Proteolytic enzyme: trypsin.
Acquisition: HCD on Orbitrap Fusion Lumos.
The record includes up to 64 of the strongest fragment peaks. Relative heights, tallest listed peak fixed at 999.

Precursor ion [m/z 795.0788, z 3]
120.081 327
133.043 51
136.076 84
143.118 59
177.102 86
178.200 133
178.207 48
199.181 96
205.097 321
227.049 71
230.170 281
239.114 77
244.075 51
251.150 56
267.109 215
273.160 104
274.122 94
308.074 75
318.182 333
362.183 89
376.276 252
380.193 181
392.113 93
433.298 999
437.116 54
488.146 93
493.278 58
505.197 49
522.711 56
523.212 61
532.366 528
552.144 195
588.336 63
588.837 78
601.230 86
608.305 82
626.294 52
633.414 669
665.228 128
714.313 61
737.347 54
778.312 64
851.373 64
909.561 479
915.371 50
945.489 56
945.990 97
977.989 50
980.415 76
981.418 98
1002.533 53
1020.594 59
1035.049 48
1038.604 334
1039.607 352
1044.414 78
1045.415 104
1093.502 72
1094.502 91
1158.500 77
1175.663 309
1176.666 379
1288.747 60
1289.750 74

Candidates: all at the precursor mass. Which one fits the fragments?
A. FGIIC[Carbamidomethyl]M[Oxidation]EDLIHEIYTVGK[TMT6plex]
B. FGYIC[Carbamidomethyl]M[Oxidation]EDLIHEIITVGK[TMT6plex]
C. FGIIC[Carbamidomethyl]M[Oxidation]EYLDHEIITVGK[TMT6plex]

Answer: A

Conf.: confident, 99%
Identified fragments: 120.081 [imm. F] | 133.043 [imm. C(cam)] | 136.076 [imm. Y] | 177.102 [a2] | 205.097 [b2] | 230.170 [tag ion] | 239.114 [internal HE-CO] | 251.150 [internal IH] | 267.109 [internal HE] | 274.122 [internal IC[Carbamidomethyl]] | 308.074 [internal C[Carbamidomethyl]M[Oxidation]] | 318.182 [b3] | 362.183 [internal IHE-H2O] | 376.276 [y1] | 380.193 [internal IHE] | 392.113 [internal M[Oxidation]ED] | 433.298 [y2] | 437.116 [internal C[Carbamidomethyl]M[Oxidation]E] | 493.278 [internal LIHE] | 505.197 [internal M[Oxidation]EDL] | 532.366 [y3] | 552.144 [internal C[Carbamidomethyl]M[Oxidation]ED] | 588.336 [y8²⁺] | 588.837 [y8²⁺+i] | 633.414 [y4] | 909.561 [y6] | 1020.594 [y7-H2O] | 1038.604 [y7] | 1039.607 [y7+i] | 1175.663 [y8] | 1176.666 [y8+i] | 1288.747 [y9] | 1289.750 [y9+i]